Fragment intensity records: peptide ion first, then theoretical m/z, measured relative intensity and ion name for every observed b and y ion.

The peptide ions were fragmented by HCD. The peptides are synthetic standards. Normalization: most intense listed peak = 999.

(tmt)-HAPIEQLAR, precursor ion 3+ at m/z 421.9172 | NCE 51
175.119; 370 "y1"
184.118; 120 "b1^2"
219.637; 20 "b2^2"
246.156; 90 "y2"
268.163; 10 "b3^2"
359.240; 60 "y3"
367.229; 999 "b1"
438.266; 410 "b2"
487.299; 40 "y4"
616.341; 50 "y5"
729.425; 10 "y6"

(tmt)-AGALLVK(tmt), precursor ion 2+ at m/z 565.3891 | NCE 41
301.207; 330 "b1"
358.229; 270 "b2"
376.276; 809 "y1"
429.266; 749 "b3"
475.344; 500 "y2"
542.350; 999 "b4"
588.428; 430 "y3"
655.434; 839 "b5"
701.512; 200 "y4"
754.502; 350 "b6"
829.571; 240 "y6"

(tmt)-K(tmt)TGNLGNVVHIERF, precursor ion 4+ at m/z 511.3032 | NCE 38
322.187; 50 "y2"
351.190; 130 "y5^2"
373.252; 20 "b3^2"
400.724; 10 "y6^2"
430.274; 260 "b4^2"
451.230; 70 "y3"
486.816; 100 "b5^2"
515.326; 350 "b6^2"
564.314; 200 "y4"
572.348; 999 "b7^2"
621.882; 180 "b8^2"
671.416; 40 "b9^2"
701.373; 280 "y5"
800.441; 70 "y6"
1143.689; 10 "b7"

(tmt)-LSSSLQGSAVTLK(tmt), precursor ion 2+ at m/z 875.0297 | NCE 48
343.254; 859 "b1"
376.276; 829 "y1"
430.286; 539 "b2"
489.360; 320 "y2"
517.318; 480 "b3"
590.407; 380 "y3"
604.350; 999 "b4"
717.434; 400 "b5"
845.493; 270 "b6"
902.514; 150 "b7"
989.547; 270 "b8"
1060.584; 160 "b9"

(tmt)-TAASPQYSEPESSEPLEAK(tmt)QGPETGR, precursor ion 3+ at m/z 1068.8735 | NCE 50
175.119; 140 "y1"
232.140; 70 "y2"
331.218; 599 "b1"
333.188; 170 "y3"
402.255; 879 "b2"
462.231; 10 "y4"
473.292; 919 "b3"
559.283; 70 "y5"
560.324; 999 "b4"
616.305; 140 "y6"
657.377; 30 "b5"
744.363; 40 "y7"
756.423; 10 "y12^2"
785.435; 270 "b6"
948.499; 40 "b7"
1035.531; 30 "b8"
1101.621; 20 "y8"
1164.573; 20 "b9"
1172.658; 30 "y9"
1301.701; 10 "y10"
1511.838; 20 "y12"

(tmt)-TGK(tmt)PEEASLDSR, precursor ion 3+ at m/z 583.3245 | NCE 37
175.119; 70 "y1"
262.151; 999 "y2"
331.218; 30 "b1"
373.252; 90 "b3^2"
388.239; 10 "b2"
486.300; 80 "b5^2"
550.821; 120 "b6^2"
586.340; 90 "b7^2"
629.856; 140 "b8^2"
648.331; 40 "y6"
686.398; 50 "b9^2"
709.378; 50 "y11^2"
743.911; 859 "b10^2"
745.497; 10 "b3"
777.374; 40 "y7"
787.427; 60 "b11^2"
1003.469; 80 "y9"

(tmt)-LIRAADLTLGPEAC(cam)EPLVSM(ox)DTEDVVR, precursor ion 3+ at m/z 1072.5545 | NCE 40
175.119; 649 "y1"
274.187; 130 "y2"
306.723; 70 "b3^2"
343.254; 210 "b1"
373.256; 769 "y3"
377.760; 20 "b5^2"
435.274; 799 "b6^2"
456.338; 110 "b2"
488.283; 300 "y4"
491.816; 100 "b7^2"
542.340; 280 "b8^2"
598.882; 190 "b9^2"
612.439; 80 "b3"
617.325; 160 "y5"
627.393; 490 "b10^2"
675.919; 130 "b11^2"
683.477; 30 "b4"
718.373; 799 "y6"
740.440; 669 "b12^2"
754.514; 70 "b5"
775.959; 280 "b13^2"
833.400; 230 "y7"
855.974; 70 "b14^2"
869.541; 999 "b6"
920.495; 100 "b15^2"
969.022; 20 "b16^2"
982.625; 110 "b7"
1083.672; 270 "b8"
1166.536; 60 "y10"
1196.756; 220 "b9"
1253.778; 420 "b10"
1376.673; 60 "y12"
1479.873; 80 "b12"
1550.910; 40 "b13"

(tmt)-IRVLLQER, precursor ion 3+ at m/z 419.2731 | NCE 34
175.119; 999 "y1"
250.181; 619 "b2^2"
273.156; 50 "y4^2"
299.716; 80 "b3^2"
304.162; 150 "y2"
329.698; 10 "y5^2"
343.254; 160 "b1"
356.258; 250 "b4^2"
412.800; 470 "b5^2"
432.220; 689 "y3"
476.829; 589 "b6^2"
541.350; 579 "b7^2"
545.304; 709 "y4"
658.388; 250 "y5"
711.508; 20 "b4"
757.457; 130 "y6"
824.592; 30 "b5"
952.651; 20 "b6"

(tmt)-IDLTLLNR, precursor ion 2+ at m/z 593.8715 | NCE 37
175.119; 761 "y1"
289.162; 95 "y2"
343.254; 285 "b1"
402.246; 95 "y3"
458.281; 904 "b2"
515.330; 95 "y4"
571.365; 285 "b3"
616.378; 143 "y5"
672.413; 856 "b4"
729.462; 999 "y6"
785.497; 856 "b5"
844.489; 571 "y7"
898.581; 333 "b6"
1012.624; 238 "b7"

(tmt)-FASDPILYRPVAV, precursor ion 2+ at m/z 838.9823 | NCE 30
189.123; 10 "y2"
377.239; 170 "b1"
385.245; 60 "y4"
448.276; 100 "b2"
535.308; 50 "b3"
541.346; 30 "y5"
646.864; 150 "b9^2"
650.335; 999 "b4"
704.409; 30 "y6"
744.924; 20 "b11^2"
747.387; 20 "b5"
780.443; 50 "b12^2"
817.493; 30 "y7"
860.472; 70 "b6"
973.556; 50 "b7"
1027.630; 549 "y9"
1136.619; 10 "b8"
1142.657; 20 "y10"
1229.689; 30 "y11"
1300.726; 40 "y12"